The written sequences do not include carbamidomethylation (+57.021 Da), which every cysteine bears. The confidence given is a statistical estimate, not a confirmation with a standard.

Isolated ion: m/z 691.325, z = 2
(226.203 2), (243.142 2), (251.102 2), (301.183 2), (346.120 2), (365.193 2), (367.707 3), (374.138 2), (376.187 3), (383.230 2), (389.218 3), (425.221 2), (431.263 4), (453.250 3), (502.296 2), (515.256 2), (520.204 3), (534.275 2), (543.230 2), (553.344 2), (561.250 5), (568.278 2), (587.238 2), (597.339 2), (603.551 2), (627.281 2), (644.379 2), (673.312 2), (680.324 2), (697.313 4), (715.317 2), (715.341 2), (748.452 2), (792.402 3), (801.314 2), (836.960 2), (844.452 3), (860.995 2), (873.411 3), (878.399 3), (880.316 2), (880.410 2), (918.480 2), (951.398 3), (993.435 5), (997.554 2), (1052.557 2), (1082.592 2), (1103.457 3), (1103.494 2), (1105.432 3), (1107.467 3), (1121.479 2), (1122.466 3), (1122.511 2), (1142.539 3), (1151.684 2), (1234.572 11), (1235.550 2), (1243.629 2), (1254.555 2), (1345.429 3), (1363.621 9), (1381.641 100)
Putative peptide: FLQDYFDGNLK + a sodium ion in place of a proton (+21.982 Da) (site open)
Probability: 0.90
Source protein: Protein disulfide-isomerase A3 (PDIA3, P30101) | Residues: 352-362 | Taxon: Homo sapiens
What each peak is:
(226.203 2) unknown, (243.142 2) unknown, (251.102 2) unknown, (301.183 2) unknown, (346.120 2) unknown, (365.193 2) unknown, (367.707 3) unknown, (374.138 2) unknown, (376.187 3) unknown, (383.230 2) unknown, (389.218 3) b3, (425.221 2) unknown, (431.263 4) y4, (453.250 3) unknown, (502.296 2) unknown, (515.256 2) unknown, (520.204 3) unknown, (534.275 2) unknown, (543.230 2) unknown, (553.344 2) unknown, (561.250 5) y9^2, (568.278 2) y5, (587.238 2) unknown, (597.339 2) unknown, (603.551 2) unknown, (627.281 2) unknown, (644.379 2) unknown, (673.312 2) unknown, (680.324 2) unknown, (697.313 4) unknown, (715.317 2) unknown, (715.341 2) y6, (748.452 2) unknown, (792.402 3) unknown, (801.314 2) unknown, (836.960 2) unknown, (844.452 3) unknown, (860.995 2) unknown, (873.411 3) unknown, (878.399 3) y7, (880.316 2) unknown, (880.410 2) unknown, (918.480 2) unknown, (951.398 3) b7, (993.435 5) y8, (997.554 2) unknown, (1052.557 2) unknown, (1082.592 2) unknown, (1103.457 3) unknown, (1103.494 2) y9-H2O, (1105.432 3) b9-NH3, (1107.467 3) unknown, (1121.479 2) y9, (1122.466 3) b9, (1122.511 2) unknown, (1142.539 3) unknown, (1151.684 2) unknown, (1234.572 11) y10, (1235.550 2) b10, (1243.629 2) unknown, (1254.555 2) unknown, (1345.429 3) unknown, (1363.621 9) unknown, (1381.641 100) precursor

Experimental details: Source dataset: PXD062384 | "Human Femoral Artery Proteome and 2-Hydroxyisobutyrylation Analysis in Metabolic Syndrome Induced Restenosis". Source organism: Homo sapiens. For digestion, trypsin was used. Acquisition instrument: timsTOF Pro. Peaks come from MaxQuant's processed lists, in which most multiply charged fragments are given as 1+.